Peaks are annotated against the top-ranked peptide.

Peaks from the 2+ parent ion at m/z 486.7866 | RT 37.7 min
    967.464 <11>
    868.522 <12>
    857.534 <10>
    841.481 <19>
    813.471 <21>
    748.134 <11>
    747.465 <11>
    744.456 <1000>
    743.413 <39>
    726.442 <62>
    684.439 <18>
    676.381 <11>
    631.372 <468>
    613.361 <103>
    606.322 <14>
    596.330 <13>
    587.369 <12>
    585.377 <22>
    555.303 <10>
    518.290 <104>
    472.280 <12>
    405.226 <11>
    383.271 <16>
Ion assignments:
- y4+, 518.290
- y5+ +I, 631.372
- y6+ +L, 744.456
- y7+ +I, 857.534
- y5-H2O+, 613.361
- y6-H2O+, 726.442
- int. LIR, 383.271
Best match: DILIRTEL
Confidence in the match: near certain, 99%
Calculated monoisotopic mass: 971.5651 Da; Matched intensity: 88%; Bonds covered: 4 of 7; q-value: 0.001; From protein: Inositol 1,4,5-trisphosphate-gated calcium channel ITPR3 (ITPR3, Q14573); Protein positions: 663-670; Residues whose order the peaks leave open: R5-L8

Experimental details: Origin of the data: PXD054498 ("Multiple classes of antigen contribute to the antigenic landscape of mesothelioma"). Species of origin: Homo sapiens. The workflow contained no protease digestion step. The measurements were made on Bruker Daltonics timsTOF series.